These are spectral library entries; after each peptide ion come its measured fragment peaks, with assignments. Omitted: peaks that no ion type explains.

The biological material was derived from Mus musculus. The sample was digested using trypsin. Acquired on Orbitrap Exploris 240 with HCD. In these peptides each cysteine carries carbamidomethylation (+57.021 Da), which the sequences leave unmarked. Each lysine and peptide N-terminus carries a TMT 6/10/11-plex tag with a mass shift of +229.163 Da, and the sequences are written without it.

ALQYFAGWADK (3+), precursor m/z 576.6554
120.081 = 95% imm F, 136.076 = 49% imm Y, 159.091 = 92% imm W, 191.118 = 2% internal-FA-CO, 216.113 = 10% internal-GW-CO, 219.113 = 3% internal-FA, 230.170 = 23% whole tag, 242.150 = 1% internal-LQ, 244.108 = 10% internal-GW, 273.212 = 3% a1,
276.133 = 2% internal-FAG, 283.144 = 4% internal-YF-CO, 301.207 = 11% b1, 311.138 = 1% internal-YF, 315.145 = 3% internal-AGW, 359.249 = 1% y1-NH3, 366.200 = 5% y4-NH3(2+), 376.275 = 59% y1, 386.297 = 3% a2, 414.291 = 24% b2,
473.292 = 1% y2-H2O, 474.275 = 1% y2-NH3, 491.302 = 54% y2, 514.354 = 8% a3, 542.349 = 100% b3, 562.339 = 90% y3, 677.418 = 17% a4, 688.387 = 2% b4-NH3, 705.412 = 86% b4, 748.418 = 11% y4,
805.439 = 23% y5, 824.486 = 8% a5, 852.481 = 28% b5, 876.475 = 12% y6, 895.523 = 3% a6, 923.518 = 19% b6, 980.540 = 28% b7
How sure: 0.99

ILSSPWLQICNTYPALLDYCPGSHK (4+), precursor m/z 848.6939
110.071 = 55% imm H, 133.043 = 16% imm C(cam), 136.075 = 40% imm Y, 141.102 = 9% internal-PA-CO, 159.091 = 17% imm W, 169.097 = 27% internal-PA, 214.155 = 6% internal-LQ-CO, 230.169 = 43% whole tag, 242.149 = 18% internal-LQ, 274.121 = 7% internal-IC,
275.080 = 17% internal-CN, 282.181 = 25% internal-PAL, 284.139 = 17% internal-PW, 315.259 = 11% a1, 343.254 = 11% b1, 358.117 = 19% internal-CNT-H2O, 376.128 = 15% internal-CNT, 376.275 = 36% y1, 377.723 = 13% y5(2+), 428.229 = 9% internal-WLQ,
456.337 = 15% b2, 510.292 = 11% internal-PALLD, 513.333 = 26% y2, 543.368 = 18% b3, 596.787 = 6% y8(2+), 600.364 = 7% y3, 612.391 = 28% b4-H2O, 630.401 = 64% b4, 657.384 = 9% y4, 709.866 = 6% y10(2+),
754.439 = 100% y5, 793.912 = 39% y12(2+), 885.538 = 15% a6, 913.532 = 76% b6, 1026.617 = 36% b7, 1077.535 = 22% y7, 1154.678 = 28% b8, 1192.558 = 24% y8, 1267.763 = 9% b9, 1305.643 = 11% y9,
1418.728 = 7% y10, 1586.817 = 14% y12, 1587.812 = 21% y12 iso1
How sure: 0.99

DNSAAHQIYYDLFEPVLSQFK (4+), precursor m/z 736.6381
110.071 = 17% imm H, 120.081 = 86% imm F, 136.076 = 19% imm Y, 169.133 = 27% internal-PV-CO, 173.128 = 3% internal-LS-CO, 197.128 = 19% internal-PV, 201.123 = 4% internal-LS, 216.098 = 4% internal-SQ, 230.170 = 17% whole tag, 233.165 = 3% internal-LF-CO,
261.160 = 2% internal-LF, 277.118 = 5% internal-FE, 279.097 = 5% internal-YD, 310.212 = 4% internal-PVL, 317.200 = 5% a1, 326.204 = 2% y3(2+), 376.276 = 38% y1, 413.206 = 16% b6(2+), 442.161 = 5% internal-YYD, 477.235 = 70% b7(2+),
523.344 = 53% y2, 533.777 = 50% b8(2+), 615.309 = 33% b9(2+), 634.375 = 6% y3-NH3, 651.402 = 17% y3, 688.346 = 19% b5, 696.840 = 10% b10(2+), 720.425 = 2% y4-H2O, 721.411 = 2% y4-NH3, 738.434 = 44% y4,
745.842 = 9% b11-NH3(2+), 754.354 = 100% b11(2+), 810.896 = 29% b12(2+), 825.405 = 15% b6, 851.518 = 21% y5, 884.428 = 6% b13(2+), 948.950 = 11% b14(2+), 950.587 = 4% y6, 953.462 = 8% b7, 1047.640 = 7% y7
How sure: 0.99

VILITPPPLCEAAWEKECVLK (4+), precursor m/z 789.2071
133.043 = 7% imm C(cam), 159.091 = 6% imm W, 167.117 = 8% internal-PP-CO, 183.149 = 11% internal-PL-CO, 195.112 = 8% internal-PP, 211.144 = 4% internal-PL, 230.170 = 50% whole tag, 290.080 = 7% internal-CE, 301.243 = 7% a1, 308.196 = 6% internal-PPL,
329.238 = 26% b1, 361.117 = 8% internal-CEA, 371.174 = 6% internal-PLC, 376.276 = 35% y1, 405.249 = 11% internal-PPPL, 414.326 = 4% a2, 442.322 = 44% b2, 468.226 = 4% internal-PPLC, 489.359 = 25% y2, 500.215 = 5% internal-PLCE,
527.412 = 5% a3, 555.405 = 97% b3, 588.427 = 8% y3, 617.882 = 14% y6(2+), 640.495 = 4% a4, 668.306 = 4% internal-PPLCEA, 668.489 = 70% b4, 673.394 = 4% y7-H2O(2+), 682.403 = 17% y7(2+), 694.321 = 7% internal-PPPLCE,
731.059 = 5% y14(3+), 741.542 = 5% a5, 748.457 = 10% y4, 751.526 = 49% b5-H2O, 763.409 = 44% y15(3+), 769.536 = 100% b5, 775.442 = 29% y8(2+), 795.759 = 14% y16(3+), 810.960 = 25% y9(2+), 846.479 = 20% y10(2+),
877.499 = 8% y5, 911.001 = 13% y11(2+), 991.016 = 22% y12(2+), 1047.558 = 12% y13(2+), 1096.084 = 34% y14(2+), 1144.611 = 22% y15(2+)
How sure: 0.99

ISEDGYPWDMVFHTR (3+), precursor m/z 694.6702
110.071 = 15% imm H, 112.087 = 2% imm R-NH3, 120.081 = 9% imm F, 136.076 = 98% imm Y, 158.092 = 2% y1-NH3, 159.091 = 11% imm W, 175.119 = 14% y1, 207.116 = 2% y3(2+), 230.170 = 37% whole tag, 239.113 = 3% internal-HT,
247.074 = 2% internal-DM, 256.144 = 18% internal-PW-CO, 259.139 = 2% y2-NH3, 276.166 = 8% y2, 284.139 = 12% internal-PW, 285.134 = 6% internal-FH, 302.114 = 3% internal-WD, 315.259 = 13% a1, 343.254 = 26% b1, 346.143 = 2% internal-DMV,
396.198 = 6% y3-NH3, 399.166 = 28% internal-PWD, 413.225 = 11% y3, 430.286 = 7% b2, 530.207 = 4% internal-PWDM, 531.333 = 3% a3, 537.744 = 4% y8-NH3(2+), 543.266 = 5% y4-NH3, 559.329 = 13% b3, 560.294 = 26% y4,
594.785 = 4% y9(2+), 642.336 = 2% y5-NH3, 656.344 = 2% b4-H2O, 659.362 = 18% y5, 674.355 = 45% b4, 703.383 = 3% a5, 713.366 = 3% b5-H2O, 731.376 = 100% b5, 773.377 = 3% y6-NH3, 790.402 = 34% y6,
866.445 = 61% a6, 876.430 = 2% b6-H2O, 887.416 = 2% y7-H2O, 888.403 = 5% y7-NH3, 894.440 = 53% b6, 905.429 = 51% y7, 1073.494 = 2% y8-H2O, 1074.484 = 3% y8-NH3, 1091.508 = 30% y8, 1171.536 = 2% y9-NH3,
1188.561 = 23% y9, 1292.599 = 3% b9
How sure: 0.99